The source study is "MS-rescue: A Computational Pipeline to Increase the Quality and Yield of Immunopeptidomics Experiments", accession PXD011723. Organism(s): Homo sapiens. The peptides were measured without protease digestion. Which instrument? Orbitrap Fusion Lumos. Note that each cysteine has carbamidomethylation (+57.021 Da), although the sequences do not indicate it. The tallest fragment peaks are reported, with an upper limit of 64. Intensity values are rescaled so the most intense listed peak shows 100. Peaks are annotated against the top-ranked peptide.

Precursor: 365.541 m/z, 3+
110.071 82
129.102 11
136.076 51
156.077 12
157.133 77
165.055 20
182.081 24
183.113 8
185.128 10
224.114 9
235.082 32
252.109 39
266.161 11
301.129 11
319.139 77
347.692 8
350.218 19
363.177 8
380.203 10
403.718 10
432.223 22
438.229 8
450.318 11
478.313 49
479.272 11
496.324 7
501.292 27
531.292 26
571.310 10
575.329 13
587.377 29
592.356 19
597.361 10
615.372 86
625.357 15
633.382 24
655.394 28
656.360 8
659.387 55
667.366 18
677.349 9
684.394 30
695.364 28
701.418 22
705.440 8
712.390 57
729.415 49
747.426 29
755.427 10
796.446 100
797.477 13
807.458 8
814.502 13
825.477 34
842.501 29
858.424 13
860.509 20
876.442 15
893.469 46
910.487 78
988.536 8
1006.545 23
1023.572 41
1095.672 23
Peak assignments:
| m/z | ion |
|---|---|
| 182.08 | y1 |
| 319.14 | y2 |
| 432.22 | y3 |
| 531.29 | y4 |
| 659.39 | y5 |
| 796.45 | y6 |
| 910.49 | y7 |
| 1023.57 | y8 |
| 185.13 | b2 |
| 301.13 | y2-18 |
| 893.47 | y7-17 |
| 1006.55 | y8-17 |
| 157.13 | a2 |
| 224.11 | internal NH-28 |
| 252.11 | internal NH |
| 266.16 | internal HK |
| 350.22 | internal VLH |
| 380.20 | internal NHK |
| 478.31 | internal HKVL |
| 479.27 | internal NHKV |
| 110.07 | Imm-H |
| 136.08 | Imm-Y |
Suggested sequence: ALNHKVLHY (confidence 99%)
PTMs: none | Explained intensity: 51% | Bond coverage: 8 of 8 | Protein match: Engulfment and cell motility protein 2 (ELMO2, Q96JJ3) | Species: Homo sapiens | Precursor neutral mass: 1093.601 Da | Order not fixed by the main ion series: none